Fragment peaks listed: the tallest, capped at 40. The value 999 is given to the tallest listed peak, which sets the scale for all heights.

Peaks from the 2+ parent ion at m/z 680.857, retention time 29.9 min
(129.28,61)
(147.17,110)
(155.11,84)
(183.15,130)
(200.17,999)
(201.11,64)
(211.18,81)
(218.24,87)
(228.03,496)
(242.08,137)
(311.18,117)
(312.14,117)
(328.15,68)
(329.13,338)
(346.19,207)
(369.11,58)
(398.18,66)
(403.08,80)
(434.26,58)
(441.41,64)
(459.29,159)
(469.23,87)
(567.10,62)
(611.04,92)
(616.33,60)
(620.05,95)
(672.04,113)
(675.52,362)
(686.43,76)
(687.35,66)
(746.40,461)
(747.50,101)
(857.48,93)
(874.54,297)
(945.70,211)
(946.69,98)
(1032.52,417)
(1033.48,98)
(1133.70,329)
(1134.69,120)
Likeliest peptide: NLTSAQASEIQAK (secure)
Formula: C56H97N17O22 | Theoretical neutral mass: 1359.6994 Da | Bond coverage: 10 of 12 | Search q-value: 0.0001 | From protein: Catalase (katA, A0A1S1NVM4) | Neutral mass: 1359.699 Da
Peak annotations: {"147.17": "y1", "218.24": "y2", "346.19": "y3", "459.29": "y4", "675.52": "y6", "746.40": "y7", "874.54": "y8", "945.70": "y9", "1032.52": "y10", "1133.70": "y11", "228.03": "b2", "329.13": "b3", "686.43": "b7", "129.28": "y1-H2O", "328.15": "y3-H2O", "441.41": "y4-H2O", "857.48": "y8-NH3", "211.18": "b2-NH3", "311.18": "b3-H2O", "312.14": "b3-NH3", "398.18": "b4-H2O", "469.23": "b5-H2O", "200.17": "a2", "672.04": "prec-H2O++", "747.50": "y7 isotope", "946.69": "y9 isotope", "1033.48": "y10 isotope", "1134.69": "y11 isotope"}

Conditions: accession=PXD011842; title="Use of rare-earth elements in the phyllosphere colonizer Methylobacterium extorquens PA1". The analysed material came from Methylorubrum extorquens PA1. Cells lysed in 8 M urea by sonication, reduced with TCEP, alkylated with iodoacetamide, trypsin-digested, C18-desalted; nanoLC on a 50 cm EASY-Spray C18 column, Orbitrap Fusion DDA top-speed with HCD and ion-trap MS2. Sample conditions: strain: PA1; material: bacterial cells; setting: in planta (Arabidopsis thaliana phyllosphere). The sample was digested using trypsin. Fragment spectra were generated by HCD and measured on Orbitrap Fusion. Fragment m/z values are accurate only to about 0.5.